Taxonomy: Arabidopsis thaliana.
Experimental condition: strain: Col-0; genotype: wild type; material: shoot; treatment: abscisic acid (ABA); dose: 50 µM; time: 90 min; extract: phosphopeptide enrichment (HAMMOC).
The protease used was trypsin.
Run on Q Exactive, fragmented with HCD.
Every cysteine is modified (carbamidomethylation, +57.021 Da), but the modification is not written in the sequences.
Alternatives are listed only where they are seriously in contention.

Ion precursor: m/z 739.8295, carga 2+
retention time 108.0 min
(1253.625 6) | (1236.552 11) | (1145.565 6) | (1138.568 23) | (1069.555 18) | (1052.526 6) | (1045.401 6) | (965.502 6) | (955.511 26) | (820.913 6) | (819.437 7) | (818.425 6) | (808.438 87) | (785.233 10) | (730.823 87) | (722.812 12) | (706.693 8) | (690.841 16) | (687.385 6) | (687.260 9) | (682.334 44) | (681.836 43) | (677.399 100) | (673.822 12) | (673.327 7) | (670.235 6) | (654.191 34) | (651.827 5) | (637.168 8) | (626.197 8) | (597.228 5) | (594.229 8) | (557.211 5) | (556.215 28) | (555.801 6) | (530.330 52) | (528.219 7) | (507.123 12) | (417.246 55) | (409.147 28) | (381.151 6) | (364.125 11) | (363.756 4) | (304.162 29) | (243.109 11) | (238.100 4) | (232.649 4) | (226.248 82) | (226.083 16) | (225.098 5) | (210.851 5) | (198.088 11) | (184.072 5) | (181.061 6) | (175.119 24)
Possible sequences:
1) QNS(+79.97)NFMFLLER 99%
Monoisotopic mass: 1477.6425 Da
Share of listed intensity explained: 59%
Residues whose order the peaks leave open: Q1-N2
Peak identities: 175.119 is y_1; 225.098 is b_2-18; 226.083 is b_2-17; 243.109 is b_2; 304.162 is y_2; 417.246 is y_3; 507.123 is b_4-17; 530.330 is y_4; 654.191 is b_5-17; 677.399 is y_5; 690.841 is precursor-98^2; 730.823 is precursor-18^2; 785.233 is b_6-17; 808.438 is y_6; 955.511 is y_7; 1052.526 is y_8-17; 1069.555 is y_8; 1138.568 is y_9-98; 1236.552 is y_9